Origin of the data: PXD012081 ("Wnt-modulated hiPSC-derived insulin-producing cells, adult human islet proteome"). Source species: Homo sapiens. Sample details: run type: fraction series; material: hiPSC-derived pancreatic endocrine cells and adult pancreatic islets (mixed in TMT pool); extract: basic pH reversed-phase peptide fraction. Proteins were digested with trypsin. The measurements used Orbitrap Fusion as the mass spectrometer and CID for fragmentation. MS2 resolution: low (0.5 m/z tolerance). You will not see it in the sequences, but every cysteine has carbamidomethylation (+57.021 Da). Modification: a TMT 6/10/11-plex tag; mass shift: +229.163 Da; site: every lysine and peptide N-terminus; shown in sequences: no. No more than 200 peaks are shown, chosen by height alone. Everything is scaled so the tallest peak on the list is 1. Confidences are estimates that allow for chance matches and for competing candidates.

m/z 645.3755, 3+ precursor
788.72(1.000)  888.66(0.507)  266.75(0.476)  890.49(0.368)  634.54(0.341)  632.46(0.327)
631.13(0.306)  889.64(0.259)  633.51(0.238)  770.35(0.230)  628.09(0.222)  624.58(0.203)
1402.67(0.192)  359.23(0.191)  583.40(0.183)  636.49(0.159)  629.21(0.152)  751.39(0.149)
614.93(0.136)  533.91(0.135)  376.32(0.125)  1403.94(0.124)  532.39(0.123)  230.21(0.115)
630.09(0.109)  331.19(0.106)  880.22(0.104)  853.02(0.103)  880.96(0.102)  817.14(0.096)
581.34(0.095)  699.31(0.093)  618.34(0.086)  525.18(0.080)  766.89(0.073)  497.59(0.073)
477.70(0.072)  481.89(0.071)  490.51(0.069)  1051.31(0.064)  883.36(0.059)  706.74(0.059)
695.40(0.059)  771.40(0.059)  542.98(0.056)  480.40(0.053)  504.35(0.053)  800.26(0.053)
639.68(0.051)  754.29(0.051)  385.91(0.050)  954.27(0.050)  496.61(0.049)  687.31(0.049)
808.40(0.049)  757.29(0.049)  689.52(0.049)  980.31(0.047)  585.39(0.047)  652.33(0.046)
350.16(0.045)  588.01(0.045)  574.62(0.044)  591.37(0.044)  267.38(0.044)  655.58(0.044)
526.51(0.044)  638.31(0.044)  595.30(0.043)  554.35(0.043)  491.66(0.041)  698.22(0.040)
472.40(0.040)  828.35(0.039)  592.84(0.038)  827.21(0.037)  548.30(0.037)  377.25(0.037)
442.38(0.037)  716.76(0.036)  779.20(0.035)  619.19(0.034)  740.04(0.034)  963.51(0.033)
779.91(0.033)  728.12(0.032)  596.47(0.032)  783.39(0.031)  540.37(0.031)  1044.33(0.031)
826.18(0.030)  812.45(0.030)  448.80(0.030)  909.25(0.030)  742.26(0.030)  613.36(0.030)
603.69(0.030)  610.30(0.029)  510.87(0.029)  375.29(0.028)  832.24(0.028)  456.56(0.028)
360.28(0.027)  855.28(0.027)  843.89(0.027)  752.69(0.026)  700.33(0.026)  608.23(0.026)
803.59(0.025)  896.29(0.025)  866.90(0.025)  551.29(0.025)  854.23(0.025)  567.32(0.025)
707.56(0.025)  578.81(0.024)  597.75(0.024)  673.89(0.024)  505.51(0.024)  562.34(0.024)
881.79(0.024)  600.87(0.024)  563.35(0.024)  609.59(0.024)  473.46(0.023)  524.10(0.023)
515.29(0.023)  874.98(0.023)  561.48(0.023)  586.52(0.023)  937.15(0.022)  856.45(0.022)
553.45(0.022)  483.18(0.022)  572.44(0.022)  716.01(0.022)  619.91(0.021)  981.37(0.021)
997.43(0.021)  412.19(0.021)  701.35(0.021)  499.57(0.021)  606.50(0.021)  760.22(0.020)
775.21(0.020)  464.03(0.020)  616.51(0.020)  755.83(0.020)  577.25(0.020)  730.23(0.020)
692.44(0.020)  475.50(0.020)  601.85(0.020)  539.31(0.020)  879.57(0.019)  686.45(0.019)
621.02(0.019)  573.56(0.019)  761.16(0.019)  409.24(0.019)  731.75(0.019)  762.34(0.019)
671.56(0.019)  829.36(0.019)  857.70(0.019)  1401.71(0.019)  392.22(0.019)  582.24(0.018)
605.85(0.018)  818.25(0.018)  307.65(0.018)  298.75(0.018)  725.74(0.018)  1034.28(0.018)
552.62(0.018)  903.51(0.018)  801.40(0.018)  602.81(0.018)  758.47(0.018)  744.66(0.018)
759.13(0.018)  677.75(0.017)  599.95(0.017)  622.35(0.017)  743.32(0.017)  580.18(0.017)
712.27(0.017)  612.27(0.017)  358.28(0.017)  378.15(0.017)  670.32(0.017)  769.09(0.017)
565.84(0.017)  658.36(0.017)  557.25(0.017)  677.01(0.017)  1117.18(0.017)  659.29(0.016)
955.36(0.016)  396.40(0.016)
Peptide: EPTAAAIAYGLDKR
Certainty: 99%
Modified residues: only the fixed ones
Elemental formula: C81[13C]8H146N20[15N]2O25
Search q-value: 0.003
Protein: Endoplasmic reticulum chaperone BiP (HSPA5, P11021)
Location: 201-214
Measured neutral mass: 1933.105 Da
Residues whose order the peaks leave open: P2-A4, A8-D12
What each peak is:
  532.39 y(2)
  266.75 y(2)(2+)
  618.34 y(9)(2+)
  788.72 y(13)(2+)
  359.23 b(1)
  628.09 b(4)
  699.31 b(5)
  770.35 b(6)
  883.36 b(7)
  1402.67 b(12)
  880.22 b(13)(2+)
  331.19 a(1)
  360.28 b(1) iso1
  700.33 b(5) iso1
  771.40 b(6) iso1